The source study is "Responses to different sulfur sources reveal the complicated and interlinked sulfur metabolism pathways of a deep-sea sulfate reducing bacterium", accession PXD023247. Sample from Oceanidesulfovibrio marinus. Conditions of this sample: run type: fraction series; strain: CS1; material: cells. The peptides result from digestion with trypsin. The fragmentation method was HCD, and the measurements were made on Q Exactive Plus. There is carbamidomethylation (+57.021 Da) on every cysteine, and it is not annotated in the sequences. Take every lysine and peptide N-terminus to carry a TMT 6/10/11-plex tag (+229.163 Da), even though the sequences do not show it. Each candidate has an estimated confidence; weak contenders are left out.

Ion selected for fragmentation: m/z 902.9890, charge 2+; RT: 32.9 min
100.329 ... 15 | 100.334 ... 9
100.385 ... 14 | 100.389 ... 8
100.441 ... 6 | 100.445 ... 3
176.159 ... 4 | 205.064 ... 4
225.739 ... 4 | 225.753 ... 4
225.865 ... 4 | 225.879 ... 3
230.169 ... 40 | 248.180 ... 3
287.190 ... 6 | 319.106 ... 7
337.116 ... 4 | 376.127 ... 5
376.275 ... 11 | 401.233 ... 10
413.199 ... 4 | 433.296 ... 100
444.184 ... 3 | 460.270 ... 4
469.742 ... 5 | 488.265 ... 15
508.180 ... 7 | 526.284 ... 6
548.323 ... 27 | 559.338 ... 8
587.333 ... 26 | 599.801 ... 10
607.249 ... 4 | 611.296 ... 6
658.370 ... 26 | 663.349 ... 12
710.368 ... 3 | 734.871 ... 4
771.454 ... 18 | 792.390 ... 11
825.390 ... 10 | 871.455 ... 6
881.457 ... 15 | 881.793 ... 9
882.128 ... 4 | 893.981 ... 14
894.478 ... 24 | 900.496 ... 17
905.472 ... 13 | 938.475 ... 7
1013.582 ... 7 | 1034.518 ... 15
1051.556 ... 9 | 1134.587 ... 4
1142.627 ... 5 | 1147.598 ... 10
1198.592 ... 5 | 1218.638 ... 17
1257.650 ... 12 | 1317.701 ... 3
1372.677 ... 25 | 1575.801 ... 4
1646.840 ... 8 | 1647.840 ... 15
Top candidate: GNSVAIEIEDDGK
Reliability: 0.99
PTMs: only the fixed ones; Cleavages seen: 12 of 12; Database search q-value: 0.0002; Protein: Chemotaxis protein CheA (E8L03_05850, A0ABX6ND03); Protein's organism: Oceanidesulfovibrio marinus; Stretches of unproven order: none
Peak assignments:
100.329 ... 15 (unassigned) | 100.334 ... 9 (unassigned)
100.385 ... 14 (unassigned) | 100.389 ... 8 (unassigned)
100.441 ... 6 (unassigned) | 100.445 ... 3 (unassigned)
176.159 ... 4 (unassigned) | 205.064 ... 4 (unassigned)
225.739 ... 4 (unassigned) | 225.753 ... 4 (unassigned)
225.865 ... 4 (unassigned) | 225.879 ... 3 (unassigned)
230.169 ... 40 (intact tag) | 248.180 ... 3 (unassigned)
287.190 ... 6 (b1) | 319.106 ... 7 (unassigned)
337.116 ... 4 (unassigned) | 376.127 ... 5 (unassigned)
376.275 ... 11 (y1) | 401.233 ... 10 (b2)
413.199 ... 4 (unassigned) | 433.296 ... 100 (y2)
444.184 ... 3 (unassigned) | 460.270 ... 4 (a3)
469.742 ... 5 (unassigned) | 488.265 ... 15 (b3)
508.180 ... 7 (unassigned) | 526.284 ... 6 (unassigned)
548.323 ... 27 (y3) | 559.338 ... 8 (a4)
587.333 ... 26 (b4) | 599.801 ... 10 (unassigned)
607.249 ... 4 (unassigned) | 611.296 ... 6 (unassigned)
658.370 ... 26 (b5) | 663.349 ... 12 (y4)
710.368 ... 3 (unassigned) | 734.871 ... 4 (unassigned)
771.454 ... 18 (b6) | 792.390 ... 11 (y5)
825.390 ... 10 (unassigned) | 871.455 ... 6 (unassigned)
881.457 ... 15 (unassigned) | 881.793 ... 9 (unassigned)
882.128 ... 4 (unassigned) | 893.981 ... 14 (precursor-H2O^2)
894.478 ... 24 (precursor-NH3^2) | 900.496 ... 17 (b7)
905.472 ... 13 (y6) | 938.475 ... 7 (unassigned)
1013.582 ... 7 (b8) | 1034.518 ... 15 (y7)
1051.556 ... 9 (unassigned) | 1134.587 ... 4 (unassigned)
1142.627 ... 5 (b9) | 1147.598 ... 10 (y8)
1198.592 ... 5 (unassigned) | 1218.638 ... 17 (y9)
1257.650 ... 12 (b10) | 1317.701 ... 3 (y10)
1372.677 ... 25 (b11) | 1575.801 ... 4 (unassigned)
1646.840 ... 8 (unassigned) | 1647.840 ... 15 (unassigned)